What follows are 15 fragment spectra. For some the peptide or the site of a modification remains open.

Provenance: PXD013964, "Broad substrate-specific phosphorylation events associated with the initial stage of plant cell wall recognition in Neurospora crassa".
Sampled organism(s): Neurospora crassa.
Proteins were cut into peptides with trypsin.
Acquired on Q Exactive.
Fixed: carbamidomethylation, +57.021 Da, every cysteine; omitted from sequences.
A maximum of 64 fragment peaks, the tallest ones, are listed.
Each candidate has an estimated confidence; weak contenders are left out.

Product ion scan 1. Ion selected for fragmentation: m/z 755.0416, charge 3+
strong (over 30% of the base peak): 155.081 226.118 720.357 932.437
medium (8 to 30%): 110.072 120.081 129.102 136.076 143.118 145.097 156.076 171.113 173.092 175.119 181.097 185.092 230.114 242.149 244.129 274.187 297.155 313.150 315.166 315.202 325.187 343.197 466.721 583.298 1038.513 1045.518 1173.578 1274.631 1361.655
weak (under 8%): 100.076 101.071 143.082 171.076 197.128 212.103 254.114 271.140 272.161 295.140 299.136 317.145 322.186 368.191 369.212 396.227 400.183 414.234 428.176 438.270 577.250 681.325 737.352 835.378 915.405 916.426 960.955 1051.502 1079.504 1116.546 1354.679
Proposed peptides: {"ATAVAASTTQSTGALPDHNFFR": "99%"}
Annotated peaks: 101.071 imm. Q, 110.072 imm. H, 120.081 imm. F, 143.082 int(AA), 143.118 int(AV-CO), 145.097 a2+, 155.081 b2-H2O+, 171.113 int(AV), 173.092 b2+, 175.119 y1+, 212.103 int(TQ-H2O), 226.118 b3-H2O+, 230.114 int(TQ), 242.149 int(AVA), 244.129 b3+, 272.161 int(TAV), 299.136 int(TQS-H2O), 315.202 a4+, 317.145 int(TQS), 322.186 y2+, 325.187 b4-H2O+, 343.197 b4+, 396.227 b5-H2O+, 414.234 b5+, 466.721 y7++, 583.298 y4+, 681.325 y12++, 720.357 y5+, 835.378 y6+, 915.405 y7-NH3+, 932.437 y7+, 960.955 y18++, 1045.518 y8+, 1116.546 y9+, 1173.578 y10+, 1274.631 y11+, 1361.655 y12+

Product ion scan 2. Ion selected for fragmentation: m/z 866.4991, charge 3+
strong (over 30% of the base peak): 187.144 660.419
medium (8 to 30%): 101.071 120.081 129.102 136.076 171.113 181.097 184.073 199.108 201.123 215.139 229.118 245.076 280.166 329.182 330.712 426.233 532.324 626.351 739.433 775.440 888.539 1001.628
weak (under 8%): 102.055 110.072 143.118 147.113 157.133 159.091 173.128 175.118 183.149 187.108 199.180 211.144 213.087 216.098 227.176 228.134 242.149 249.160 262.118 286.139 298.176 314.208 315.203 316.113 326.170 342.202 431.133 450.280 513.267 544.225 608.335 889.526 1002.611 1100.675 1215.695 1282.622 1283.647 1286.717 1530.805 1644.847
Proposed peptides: {"TLPTVQSLILDEADVLLDPIFRK at M+1": "90%"}
Annotated peaks: 101.071 imm. Q, 102.055 imm. E, 120.081 imm. F, 129.102 y1-H2O+, 147.113 y1+, 171.113 int(PT-CO), 173.128 int(TV-CO), 181.097 int(PT-H2O), 183.149 int(LP-CO), 187.144 a2+, 199.108 int(PT), 199.180 int(LI-CO), 201.123 int(TV), 211.144 int(LP), 213.087 int(DP), 215.139 b2+, 216.098 int(QS), 227.176 int(LI), 228.134 int(VQ), 229.118 int(LD), 245.076 int(DE), 280.166 int(PTV-H2O), 286.139 int(ADV), 298.176 int(PTV), 314.208 int(SLI), 316.113 int(DEA), 326.170 int(LDP), 329.182 int(TVQ), 330.712 y5++, 342.202 int(ILD), 426.233 int(PTVQ), 450.280 y3+, 513.267 int(PTVQS), 626.351 int(PTVQSL), 660.419 y5+, 775.440 y6+, 888.539 y7+, 1001.628 y8+, 1100.675 y9+, 1215.695 y10+, 1530.805 y13+

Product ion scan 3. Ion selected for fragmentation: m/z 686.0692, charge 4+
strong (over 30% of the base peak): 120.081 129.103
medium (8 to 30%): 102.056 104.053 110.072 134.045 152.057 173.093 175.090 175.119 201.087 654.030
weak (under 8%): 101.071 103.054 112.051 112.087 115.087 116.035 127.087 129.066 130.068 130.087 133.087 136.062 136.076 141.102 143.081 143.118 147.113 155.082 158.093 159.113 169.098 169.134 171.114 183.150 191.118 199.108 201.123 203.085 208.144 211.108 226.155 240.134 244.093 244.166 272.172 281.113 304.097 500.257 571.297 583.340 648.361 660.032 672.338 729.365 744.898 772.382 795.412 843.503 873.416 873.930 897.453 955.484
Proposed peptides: {"MADGMVKPTYERPSLS[Phospho]PAGTASHTR at M+1": "65%", "MADGMVKPTYERPS[Phospho]LSPAGTASHTR at M+1": "15%", "MADGMVKPT[Phospho]YERPSLSPAGTASHTR at M+1": "5%"}
Annotated peaks, taking the likeliest candidate: 102.056 imm. E, 104.053 imm. M, 110.072 imm. H, 112.087 imm. R-NH3, 136.076 imm. Y, 158.093 y1-NH3+, 175.090 a2+, 175.119 y1+, 203.085 b2+, 244.093 int(ADG), 304.097 int(DGM), 500.257 y4+, 571.297 y5+, 672.338 y6+, 729.365 y7+, 873.416 b16-H3PO4++, 897.453 y9+, 955.484 y18-H3PO4++

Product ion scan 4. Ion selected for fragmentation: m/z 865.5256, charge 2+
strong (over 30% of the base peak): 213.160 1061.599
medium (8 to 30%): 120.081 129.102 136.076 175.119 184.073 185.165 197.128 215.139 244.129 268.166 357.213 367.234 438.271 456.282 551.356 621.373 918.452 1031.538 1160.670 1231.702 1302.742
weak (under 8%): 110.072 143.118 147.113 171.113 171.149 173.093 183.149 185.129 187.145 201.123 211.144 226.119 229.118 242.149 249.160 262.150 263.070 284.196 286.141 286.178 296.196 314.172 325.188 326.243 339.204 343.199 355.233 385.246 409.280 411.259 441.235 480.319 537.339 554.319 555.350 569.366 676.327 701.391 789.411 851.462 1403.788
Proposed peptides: {"LVLTAAVPLTELFVSR at M+1": "99%"}
Annotated peaks: 120.081 imm. F, 143.118 int(AV-CO), 171.113 int(AV), 173.093 int(TA), 175.119 y1+, 183.149 int(PL-CO), 185.165 a2+, 187.145 int(LT-CO), 197.128 int(VP), 211.144 int(PL), 213.160 b2+, 215.139 int(LT), 226.119 int(TAA-H2O), 242.149 int(AAV), 244.129 int(TAA), 262.150 y2+, 268.166 int(AVP), 286.178 int(LTA), 326.243 b3+, 339.204 int(AAVP), 343.199 int(TAAV), 357.213 int(LTAA), 385.246 int(VLTA), 409.280 b4-H2O+, 411.259 int(VPLT), 441.235 int(PLTE), 480.319 b5-H2O+, 551.356 b6-H2O+, 554.319 int(PLTEL), 569.366 b6+, 621.373 y5+, 701.391 int(PLTELF), 851.462 y7+, 1061.599 y9+, 1160.670 y10+, 1231.702 y11+, 1302.742 y12+, 1403.788 y13+

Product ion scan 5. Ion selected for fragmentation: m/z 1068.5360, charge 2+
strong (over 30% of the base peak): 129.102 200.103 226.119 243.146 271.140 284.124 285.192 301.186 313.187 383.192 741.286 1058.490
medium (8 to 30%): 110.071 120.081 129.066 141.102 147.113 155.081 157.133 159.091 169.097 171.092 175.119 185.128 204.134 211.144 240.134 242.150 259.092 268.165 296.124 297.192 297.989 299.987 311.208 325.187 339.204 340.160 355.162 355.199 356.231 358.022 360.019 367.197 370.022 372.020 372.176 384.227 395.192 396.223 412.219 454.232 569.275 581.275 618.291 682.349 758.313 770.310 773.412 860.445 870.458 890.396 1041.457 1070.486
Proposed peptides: {"QLANFWDSNELAIRRM[Oxidation]R": "25%"}
Annotated peaks: 120.081 imm. F, 159.091 imm. W, 175.119 y1+, 242.150 b2+, 285.192 a3+, 313.187 b3+, 1058.490 b9-H2O+

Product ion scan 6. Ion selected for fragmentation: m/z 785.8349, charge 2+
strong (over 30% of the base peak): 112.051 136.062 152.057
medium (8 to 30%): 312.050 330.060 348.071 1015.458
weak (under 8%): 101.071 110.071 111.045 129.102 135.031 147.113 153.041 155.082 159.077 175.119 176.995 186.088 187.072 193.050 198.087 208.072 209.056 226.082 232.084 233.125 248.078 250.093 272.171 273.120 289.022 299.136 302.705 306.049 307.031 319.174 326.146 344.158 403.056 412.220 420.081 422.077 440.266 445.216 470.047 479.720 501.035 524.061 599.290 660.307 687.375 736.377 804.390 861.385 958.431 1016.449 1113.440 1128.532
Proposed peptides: {"ASGQLGPSNSQGS[Phospho]GSR at M+1": "65%", "ASGQLGPSNS[Phospho]QGSGSR at M+1": "15%", "ASGQLGPSNSQGSGS[Phospho]R at M+1": "5%"}
Annotated peaks, taking the likeliest candidate: 101.071 imm. Q, 159.077 b2+, 175.119 y1+, 198.087 b3-H2O+, 319.174 y3+, 326.146 b4-H2O+, 344.158 b4+, 445.216 y5-H3PO4+, 479.720 y10-H3PO4++, 660.307 y7-H3PO4+, 861.385 y9-H3PO4+, 958.431 y10-H3PO4+, 1015.458 y11-H3PO4+, 1113.440 y11+

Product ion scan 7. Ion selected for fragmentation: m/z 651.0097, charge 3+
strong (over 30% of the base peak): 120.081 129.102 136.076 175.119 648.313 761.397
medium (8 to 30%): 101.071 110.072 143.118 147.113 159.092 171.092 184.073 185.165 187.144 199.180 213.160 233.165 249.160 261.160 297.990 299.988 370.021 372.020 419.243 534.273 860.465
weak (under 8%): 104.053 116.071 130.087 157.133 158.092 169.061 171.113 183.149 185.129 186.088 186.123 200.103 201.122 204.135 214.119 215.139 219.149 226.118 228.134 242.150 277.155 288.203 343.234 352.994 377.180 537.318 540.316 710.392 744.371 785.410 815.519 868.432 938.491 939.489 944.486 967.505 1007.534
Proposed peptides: {"VLAQQPSGYFVLNDMLR": "99%"}
Annotated peaks: 101.071 imm. Q, 104.053 imm. M, 120.081 imm. F, 136.076 imm. Y, 157.133 int(LA-CO), 158.092 y1-NH3+, 175.119 y1+, 185.129 int(LA), 185.165 a2+, 200.103 int(AQ), 213.160 b2+, 226.118 int(QP), 228.134 int(LN), 288.203 y2+, 419.243 y3+, 534.273 y4+, 540.316 b5+, 648.313 y5+, 744.371 y6-NH3+, 761.397 y6+, 860.465 y7+, 944.486 b9+, 1007.534 y8+

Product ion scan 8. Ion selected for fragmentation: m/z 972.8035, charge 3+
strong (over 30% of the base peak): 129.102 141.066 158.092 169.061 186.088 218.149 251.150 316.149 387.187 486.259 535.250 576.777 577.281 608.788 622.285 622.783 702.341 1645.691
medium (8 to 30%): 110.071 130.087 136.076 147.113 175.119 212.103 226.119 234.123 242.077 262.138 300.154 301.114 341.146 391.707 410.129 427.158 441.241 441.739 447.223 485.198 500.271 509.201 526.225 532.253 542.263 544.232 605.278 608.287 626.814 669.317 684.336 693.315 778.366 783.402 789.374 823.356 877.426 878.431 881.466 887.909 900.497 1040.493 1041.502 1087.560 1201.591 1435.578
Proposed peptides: {"NADGSVISDLAVKPLSNDESNSPGTNDAK at M+1": "85%"}
Annotated peaks: 129.102 y1-H2O+, 130.087 y1-NH3+, 147.113 y1+, 158.092 a2+, 169.061 b2-NH3+, 186.088 b2+, 218.149 y2+, 300.154 int(DLA), 301.114 b3+, 316.149 y3-NH3+, 387.187 int(SDLA), 427.158 b5-H2O+, 447.223 y4+, 485.198 int(PGTND), 526.225 b6-H2O+, 544.232 b6+, 605.278 y6+, 684.336 y7-H2O+, 702.341 y7+, 789.374 y8+, 823.356 y16++, 1435.578 y14+

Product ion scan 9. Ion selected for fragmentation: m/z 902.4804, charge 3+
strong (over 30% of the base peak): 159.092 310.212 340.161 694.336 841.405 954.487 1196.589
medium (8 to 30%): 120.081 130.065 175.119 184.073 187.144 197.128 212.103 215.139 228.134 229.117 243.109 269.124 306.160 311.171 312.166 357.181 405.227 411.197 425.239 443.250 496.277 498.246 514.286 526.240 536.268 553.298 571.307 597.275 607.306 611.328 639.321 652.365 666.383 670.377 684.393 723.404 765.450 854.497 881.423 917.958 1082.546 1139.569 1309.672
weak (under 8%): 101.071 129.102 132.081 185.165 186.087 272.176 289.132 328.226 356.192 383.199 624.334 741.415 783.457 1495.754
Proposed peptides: {"ITIVEAGVAP[Oxidation]GGGAWLGGQLFSAMVMR at M+1": "75%", "ITIVEAGVAPGGGAW[Oxidation]LGGQLFSAMVMR at M+1": "15%"}
Annotated peaks, taking the likeliest candidate: 101.071 imm. Q, 120.081 imm. F, 159.092 imm. W, 175.119 y1+, 186.087 int(GQ), 187.144 a2+, 197.128 b2-H2O+, 215.139 b2+, 228.134 int(AGV), 229.117 int(VE), 243.109 int(GGQ), 289.132 y2-NH3+, 306.160 y2+, 310.212 b3-H2O+, 328.226 b3+, 356.192 int(LGGQ), 405.227 y3+, 443.250 int(TIVE), 536.268 y4+, 607.306 y5+, 666.383 b7-H2O+, 684.393 b7+, 694.336 y6+, 765.450 b8-H2O+, 783.457 b8+, 841.405 y7+, 854.497 b9+, 954.487 y8+, 1082.546 y9+, 1139.569 y10+, 1196.589 y11+, 1309.672 y12+, 1495.754 y13+

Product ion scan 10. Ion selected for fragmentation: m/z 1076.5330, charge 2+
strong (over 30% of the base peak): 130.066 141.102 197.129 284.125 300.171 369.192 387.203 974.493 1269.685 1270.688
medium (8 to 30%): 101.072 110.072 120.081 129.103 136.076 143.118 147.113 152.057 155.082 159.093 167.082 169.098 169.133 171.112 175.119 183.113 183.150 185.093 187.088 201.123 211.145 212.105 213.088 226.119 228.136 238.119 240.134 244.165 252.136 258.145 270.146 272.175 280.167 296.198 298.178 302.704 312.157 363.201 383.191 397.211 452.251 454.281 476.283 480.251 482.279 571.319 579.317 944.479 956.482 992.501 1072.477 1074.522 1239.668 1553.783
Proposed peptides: {"LWSLPADPVVPTSGS[Phospho]SITSR at M+2": "25%", "LWSLPADPVVPTSGSS[Phospho]ITSR at M+2": "25%", "LWSLPADPVVPTS[Phospho]GSSITSR at M+2": "20%", "LWSLPADPVVPT[Phospho]SGSSITSR at M+2": "15%"}
Annotated peaks, taking the likeliest candidate: 159.093 imm. W, 175.119 y1+, 272.175 a2+, 280.167 int(SLP-H2O), 284.125 int(PAD), 296.198 int(PVV), 298.178 int(SLP), 300.171 b2+, 312.157 int(DPV), 363.201 y3+, 369.192 b3-H2O+, 383.191 int(ADPV), 387.203 b3+, 397.211 int(LPAD), 476.283 y4+, 482.279 b4-H2O+, 579.317 int(PADPVV), 974.493 y10-H3PO4+, 1072.477 y10+, 1269.685 y13-H3PO4+, 1270.688 y13-H3PO4+ isotope

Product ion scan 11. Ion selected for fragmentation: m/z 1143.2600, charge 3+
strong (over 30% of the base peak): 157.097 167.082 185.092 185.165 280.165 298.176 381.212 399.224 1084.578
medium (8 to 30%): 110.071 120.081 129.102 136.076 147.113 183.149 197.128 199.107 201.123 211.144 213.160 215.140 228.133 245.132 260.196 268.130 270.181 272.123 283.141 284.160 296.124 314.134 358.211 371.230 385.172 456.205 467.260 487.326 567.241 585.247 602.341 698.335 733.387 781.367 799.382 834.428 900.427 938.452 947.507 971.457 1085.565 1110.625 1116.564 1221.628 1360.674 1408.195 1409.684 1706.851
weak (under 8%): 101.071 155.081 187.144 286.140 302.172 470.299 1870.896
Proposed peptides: {"LVPSITPSEAAELTFYGSEVIHHLTMDQVIK at M+2": "90%"}
Annotated peaks: 101.071 imm. Q, 110.071 imm. H, 120.081 imm. F, 129.102 y1-H2O+, 136.076 imm. Y, 147.113 y1+, 185.165 a2+, 213.160 b2+, 260.196 y2+, 268.130 int(TPS-H2O), 272.123 int(EAA), 280.165 int(PSI-H2O), 284.160 int(VPS), 286.140 int(TPS), 296.124 int(PSE-H2O), 298.176 int(PSI), 302.172 int(SIT), 314.134 int(PSE), 385.172 int(PSEA), 399.224 int(PSIT), 456.205 int(PSEAA), 470.299 y4-NH3+, 487.326 y4+, 585.247 int(PSEAAE), 602.341 y5+, 733.387 y6+, 834.428 y7+, 947.507 y8+, 1084.578 y9+, 1221.628 y10+, 1408.195 y25++, 1706.851 y15+

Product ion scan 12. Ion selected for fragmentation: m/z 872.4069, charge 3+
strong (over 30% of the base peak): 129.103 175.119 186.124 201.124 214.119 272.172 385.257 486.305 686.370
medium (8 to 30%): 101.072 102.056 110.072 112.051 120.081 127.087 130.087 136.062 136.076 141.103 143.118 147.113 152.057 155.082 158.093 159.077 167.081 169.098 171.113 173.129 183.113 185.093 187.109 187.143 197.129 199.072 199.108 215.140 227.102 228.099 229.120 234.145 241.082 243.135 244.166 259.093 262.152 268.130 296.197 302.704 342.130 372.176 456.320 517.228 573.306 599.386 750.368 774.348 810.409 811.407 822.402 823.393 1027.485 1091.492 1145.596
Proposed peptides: {"VTIEESASSAVNGGS[Phospho]PTNSM[Oxidation]LTPIR at M+1": "50%", "VTIEES[Phospho]ASSAVNGGSPTNSM[Oxidation]LTPIR at M+1": "15%", "VTIEESAS[Phospho]SAVNGGSPTNSM[Oxidation]LTPIR at M+1": "10%", "VTIEESASS[Phospho]AVNGGSPTNSM[Oxidation]LTPIR at M+1": "5%"}
Annotated peaks, taking the likeliest candidate: 102.056 imm. E, 158.093 y1-NH3+, 173.129 a2+, 175.119 y1+, 183.113 b2-H2O+, 201.124 b2+, 296.197 b3-H2O+, 372.176 int(IEE), 385.257 y3+, 486.305 y4+, 573.306 y10++, 599.386 y5+, 1145.596 y10+

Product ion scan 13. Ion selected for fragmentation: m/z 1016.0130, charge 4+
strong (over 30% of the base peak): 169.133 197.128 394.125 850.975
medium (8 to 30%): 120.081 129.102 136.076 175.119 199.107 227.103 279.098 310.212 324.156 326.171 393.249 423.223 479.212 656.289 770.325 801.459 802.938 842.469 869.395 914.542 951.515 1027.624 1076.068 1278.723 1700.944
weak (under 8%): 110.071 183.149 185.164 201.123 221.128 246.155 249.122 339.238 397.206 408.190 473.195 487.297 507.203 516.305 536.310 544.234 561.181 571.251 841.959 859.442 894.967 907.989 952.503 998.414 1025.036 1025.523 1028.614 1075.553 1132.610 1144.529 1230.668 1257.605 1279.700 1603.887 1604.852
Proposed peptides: {"YDDIPVEASGDNVPEPVLTFSNPPLDNHLISNIQLAR at M+1": "65%", "YDDIPVEASGDN[Deamidated]VPEPVLTFSNPPLDNHLISNIQLAR": "15%", "YDDIPVEASGDNVPEPVLTFSN[Deamidated]PPLDNHLISNIQLAR": "10%"}
Annotated peaks, taking the likeliest candidate: 110.071 imm. H, 120.081 imm. F, 136.076 imm. Y, 169.133 int(PV-CO), 175.119 y1+, 197.128 int(PV), 199.107 int(PE-CO), 201.123 int(IS), 221.128 int(TF-CO), 227.103 int(PE), 246.155 y2+, 249.122 int(TF), 279.098 b2+, 310.212 int(IPV), 324.156 int(PEP), 326.171 int(DIP), 394.125 b3+, 397.206 int(PVEA), 423.223 int(VPEP), 479.212 a4+, 487.297 y4+, 507.203 b4+, 536.310 int(PEPVL), 801.459 y7+, 841.959 y15-H2O++, 842.469 y15-NH3++, 850.975 y15++, 907.989 y16++, 914.542 y8+, 951.515 y17++, 1025.036 y18++, 1027.624 y9+, 1075.553 y19++, 1278.723 y11+, 1603.887 y14+, 1700.944 y15+

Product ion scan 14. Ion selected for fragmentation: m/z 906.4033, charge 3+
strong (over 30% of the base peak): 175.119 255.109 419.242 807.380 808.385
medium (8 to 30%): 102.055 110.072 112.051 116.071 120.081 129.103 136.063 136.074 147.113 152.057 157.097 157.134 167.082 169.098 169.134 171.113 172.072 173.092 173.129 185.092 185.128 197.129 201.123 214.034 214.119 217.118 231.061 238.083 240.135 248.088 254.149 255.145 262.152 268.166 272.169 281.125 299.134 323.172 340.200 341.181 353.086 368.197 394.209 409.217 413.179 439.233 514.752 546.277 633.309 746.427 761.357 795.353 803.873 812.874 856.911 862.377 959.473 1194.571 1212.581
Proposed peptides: {"GNT[Phospho]LASIASVPSNNPSS[Phospho]PTQSHFSR at M+1": "75%", "GNTLASIAS[Phospho]VPSNNPSS[Phospho]PTQSHFSR at M+1": "10%", "GNT[Phospho]LASIASVPSNNPS[Phospho]SPTQSHFSR at M+1": "5%", "GNTLAS[Phospho]IASVPSNNPSS[Phospho]PTQSHFSR at M+1": "5%"}
Annotated peaks, taking the likeliest candidate: 110.072 imm. H, 120.081 imm. F, 172.072 b2+, 175.119 y1+, 255.109 b3-H3PO4+, 262.152 y2+, 281.125 int(PSN-H2O), 299.134 int(PSN), 353.086 b3+, 368.197 b4-H3PO4+, 409.217 y3+, 413.179 int(PSNN), 439.233 b5-H3PO4+, 514.752 y9-H3PO4++, 546.277 y4+, 633.309 y5+, 761.357 y6+, 812.874 y15-H3PO4++, 959.473 y8+, 1212.581 y11-H3PO4+

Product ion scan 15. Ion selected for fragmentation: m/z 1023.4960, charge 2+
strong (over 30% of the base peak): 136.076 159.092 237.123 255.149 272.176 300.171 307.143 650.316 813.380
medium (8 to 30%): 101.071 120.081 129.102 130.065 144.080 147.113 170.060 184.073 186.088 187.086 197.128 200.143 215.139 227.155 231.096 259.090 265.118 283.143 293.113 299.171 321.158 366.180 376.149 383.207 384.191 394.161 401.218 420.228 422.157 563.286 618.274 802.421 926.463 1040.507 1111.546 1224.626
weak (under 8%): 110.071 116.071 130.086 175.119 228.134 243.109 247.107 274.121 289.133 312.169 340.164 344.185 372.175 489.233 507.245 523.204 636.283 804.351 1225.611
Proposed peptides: {"WLTYEELANLYSE[Methyl]LCK": "90%"}
Annotated peaks: 129.102 y1-H2O+, 130.086 y1-NH3+, 136.076 imm. Y, 147.113 y1+, 159.092 imm. W, 186.088 int(AN), 197.128 int(LT-H2O), 215.139 int(LT), 228.134 int(NL), 231.096 int(SE[Methyl]), 237.123 int(TY-CO), 247.107 int(TY-H2O), 259.090 int(EE), 265.118 int(TY), 272.176 a2+, 274.121 int(LC), 289.133 y2-H2O+, 293.113 int(YE), 299.171 int(LAN), 300.171 b2+, 307.143 y2+, 372.175 int(EEL), 376.149 int(TYE-H2O), 383.207 b3-H2O+, 394.161 int(TYE), 401.218 b3+, 420.228 y3+, 422.157 int(YEE), 507.245 int(LTYE), 523.204 int(TYEE), 563.286 y4+, 650.316 y5+, 804.351 b6-H2O+, 813.380 y6+, 926.463 y7+, 1040.507 y8+, 1111.546 y9+, 1224.626 y10+